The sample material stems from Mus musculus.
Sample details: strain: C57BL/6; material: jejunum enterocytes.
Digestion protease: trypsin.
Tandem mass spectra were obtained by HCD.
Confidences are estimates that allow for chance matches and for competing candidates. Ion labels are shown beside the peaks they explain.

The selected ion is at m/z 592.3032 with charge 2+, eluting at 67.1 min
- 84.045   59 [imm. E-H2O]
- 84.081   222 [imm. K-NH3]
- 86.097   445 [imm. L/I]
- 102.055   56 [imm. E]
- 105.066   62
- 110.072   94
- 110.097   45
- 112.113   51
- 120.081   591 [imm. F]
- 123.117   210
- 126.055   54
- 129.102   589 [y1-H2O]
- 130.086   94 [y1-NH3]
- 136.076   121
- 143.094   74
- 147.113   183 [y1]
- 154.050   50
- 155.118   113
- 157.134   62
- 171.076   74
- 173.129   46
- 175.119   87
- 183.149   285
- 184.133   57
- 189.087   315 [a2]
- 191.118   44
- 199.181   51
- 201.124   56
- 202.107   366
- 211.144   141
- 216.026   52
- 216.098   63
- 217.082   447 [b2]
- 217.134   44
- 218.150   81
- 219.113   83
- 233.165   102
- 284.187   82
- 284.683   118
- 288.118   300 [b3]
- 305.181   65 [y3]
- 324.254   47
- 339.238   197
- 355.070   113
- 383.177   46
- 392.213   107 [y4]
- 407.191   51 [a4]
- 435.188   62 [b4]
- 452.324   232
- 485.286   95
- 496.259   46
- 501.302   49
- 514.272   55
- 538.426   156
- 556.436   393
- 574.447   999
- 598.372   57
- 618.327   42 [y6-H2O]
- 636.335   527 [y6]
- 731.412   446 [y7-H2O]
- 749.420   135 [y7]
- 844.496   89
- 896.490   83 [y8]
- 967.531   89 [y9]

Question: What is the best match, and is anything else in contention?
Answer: SEAFLPFSTGK
Est. probability: 99%

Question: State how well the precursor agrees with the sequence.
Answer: Compared with the calculated m/z (592.3033), the error amounts to -0.2 ppm.